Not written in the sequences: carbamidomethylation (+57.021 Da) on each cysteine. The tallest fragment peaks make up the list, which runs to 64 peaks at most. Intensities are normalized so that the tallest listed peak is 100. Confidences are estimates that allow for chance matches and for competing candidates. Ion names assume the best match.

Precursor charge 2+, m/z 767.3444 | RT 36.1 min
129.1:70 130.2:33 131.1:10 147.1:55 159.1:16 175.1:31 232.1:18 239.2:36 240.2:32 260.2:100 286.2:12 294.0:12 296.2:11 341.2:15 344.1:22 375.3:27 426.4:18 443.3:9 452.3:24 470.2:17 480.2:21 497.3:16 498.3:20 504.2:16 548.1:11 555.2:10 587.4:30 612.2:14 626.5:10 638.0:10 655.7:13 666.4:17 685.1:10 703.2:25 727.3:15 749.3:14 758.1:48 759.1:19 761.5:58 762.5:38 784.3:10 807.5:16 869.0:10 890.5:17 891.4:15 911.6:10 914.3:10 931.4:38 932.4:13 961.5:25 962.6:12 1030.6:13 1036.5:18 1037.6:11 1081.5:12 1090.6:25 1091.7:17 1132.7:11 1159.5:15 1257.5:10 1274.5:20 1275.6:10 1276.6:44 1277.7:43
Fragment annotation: y1 +K = 147.1; y3 +DL = 375.3; y4 +E = 504.2; y7 +GFV = 807.5; y9 +ND = 1036.5; y10++ +H = 587.4; y12++ +GT = 666.4; b5 = 498.3; b6 +N = 612.2; b7 +D = 727.3; b8 +G = 784.3; b9 +F = 931.4; b10 +V = 1030.6; b11 +E = 1159.5; y1-H2O = 129.1; b5-H2O = 480.2; b9-NH3 = 914.3; a2 = 175.1; a3 = 232.1; a5 = 470.2; y2 or b3 = 260.2; y11++ or b12++ = 638.0; b12-NH3 or y11-NH3 = 1257.5; b12 or y11 = 1274.5; precursor-H2O++ = 758.1; b9 isotope = 932.4; y9 isotope = 1037.6
First choice: SDGTHNDGFVEDLK
Assignment confidence: 0.99
Next best: n/a
Calculated monoisotopic mass: 1532.6743 Da
Precursor error: -0.0 ppm
Matched intensity: 49%
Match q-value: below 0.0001
Residues the ladder does not order: S1-D2, G3-T4, D12-L13

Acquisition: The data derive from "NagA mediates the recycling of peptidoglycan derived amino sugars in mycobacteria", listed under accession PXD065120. Sampled organism(s): Mycolicibacterium smegmatis. Experimental condition: material: whole cells; medium: Middlebrook 7H9; time: mid-exponential phase (OD600 0.8); genotype: nagA deletion mutant. The enzyme used for digestion was trypsin. For these measurements the instrument was Orbitrap Fusion. The fragment scans are low resolution (about ±0.5 m/z).